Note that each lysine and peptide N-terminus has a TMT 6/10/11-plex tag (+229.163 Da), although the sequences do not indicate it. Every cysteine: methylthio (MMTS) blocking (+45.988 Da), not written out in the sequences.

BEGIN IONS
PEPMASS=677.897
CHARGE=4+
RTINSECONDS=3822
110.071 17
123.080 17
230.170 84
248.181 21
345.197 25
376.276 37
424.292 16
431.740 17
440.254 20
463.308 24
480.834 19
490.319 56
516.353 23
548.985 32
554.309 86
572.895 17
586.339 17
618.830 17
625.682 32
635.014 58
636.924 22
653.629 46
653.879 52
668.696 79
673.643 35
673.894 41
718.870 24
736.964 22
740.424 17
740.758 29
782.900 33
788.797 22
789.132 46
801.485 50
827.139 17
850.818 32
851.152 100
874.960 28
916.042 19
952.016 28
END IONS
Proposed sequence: DLQHRLDEAEQLALKGGK - low, 50%; alternatively DLQHRLDEAEQIALKGGK - low, 50%
The I/L forms fit the peaks equally well.
Observed mass: 2707.559 Da
Interpreted peaks (first sequence): imm(H) (110.071); intact tag (230.170); b1 (345.197); y1 (376.276); y4^2 (424.292); b5-17^2 (431.740); b5^2 (440.254); y5^2 (480.834); y3 (490.319); y6^2 (516.353); b7^2 (554.309); y7^2 (572.895); b3 (586.339); b8^2 (618.830); y8^2 (636.924); precursor-17^4 (673.643); precursor-17^4 M+1 (673.894); b10^2 (718.870); y10^2 (736.964); b15^3 (740.424); b15^3 M+1 (740.758); b11^2 (782.900); y17^3 (788.797); y17^3 M+1 (789.132); y11^2 (801.485); b13^2 (874.960)

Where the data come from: Sample organism: Mus musculus. Proteins were cut into peptides with trypsin. Data were collected on Orbitrap Fusion Lumos.